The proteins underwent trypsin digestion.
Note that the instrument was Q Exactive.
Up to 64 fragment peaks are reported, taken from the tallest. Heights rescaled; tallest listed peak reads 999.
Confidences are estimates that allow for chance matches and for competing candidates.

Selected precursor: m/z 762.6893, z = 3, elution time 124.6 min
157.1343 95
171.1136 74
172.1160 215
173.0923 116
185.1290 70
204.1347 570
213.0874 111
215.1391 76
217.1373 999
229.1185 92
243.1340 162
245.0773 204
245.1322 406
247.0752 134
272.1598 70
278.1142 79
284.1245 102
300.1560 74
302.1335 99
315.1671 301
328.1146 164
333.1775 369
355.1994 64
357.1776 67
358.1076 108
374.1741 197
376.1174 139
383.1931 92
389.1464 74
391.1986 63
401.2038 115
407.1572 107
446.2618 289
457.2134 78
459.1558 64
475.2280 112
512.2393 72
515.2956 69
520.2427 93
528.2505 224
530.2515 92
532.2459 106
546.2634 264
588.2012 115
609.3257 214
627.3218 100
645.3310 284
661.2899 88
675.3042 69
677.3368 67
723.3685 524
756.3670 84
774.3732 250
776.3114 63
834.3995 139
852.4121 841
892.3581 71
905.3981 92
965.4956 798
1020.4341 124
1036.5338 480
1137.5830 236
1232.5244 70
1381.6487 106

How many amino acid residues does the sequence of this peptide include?
Number of residues: 20.

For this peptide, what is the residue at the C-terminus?
K = lysine.

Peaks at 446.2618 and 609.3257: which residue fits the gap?
That is a gap of 163.0639, so it matches tyrosine (Y) (residue mass 163.0633).

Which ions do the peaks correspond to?
int. AL-CO: 157.1343
int. AV: 171.1136
int. TA: 173.0923
int. AL: 185.1290
y2: 204.1347
int. IE-CO: 215.1391
a2: 217.1373
int. VE: 229.1185
int. IE: 243.1340
int. DE: 245.0773
b2: 245.1322
int. MD: 247.0752
int. TAV: 272.1598
int. NY: 278.1142
int. ETA-H2O: 284.1245
int. AVE: 300.1560
int. ETA: 302.1335
y3-H2O: 315.1671
y3: 333.1775
int. LEN: 357.1776
int. EMD-H2O: 358.1076
b3: 374.1741
int. EMD: 376.1174
int. ENY-H2O: 389.1464
int. NYL: 391.1986
int. ETAV: 401.2038
int. ENY: 407.1572
y4: 446.2618
b4-H2O: 457.2134
b4: 475.2280
int. LENY: 520.2427
b5-H2O: 528.2505
b5: 546.2634
y5: 609.3257
b6-H2O: 627.3218
b6: 645.3310
y6: 723.3685
b7-H2O: 756.3670
b7: 774.3732
y7-H2O: 834.3995
y7: 852.4121
y8: 965.4956
b9: 1020.4341
y9: 1036.5338
y10: 1137.5830
b11-H2O: 1232.5244
y12: 1381.6487

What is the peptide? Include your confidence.
MIETAVEMDETALENYLEGK [0.99]

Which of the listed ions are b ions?
b2, b3, b4, b5, b6, b7 and b9.

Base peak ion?
mz=217.1373; ion=a2; description=the first 2 residues (MI), charge 1+, minus CO

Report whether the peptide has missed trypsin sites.
The peptide contains none.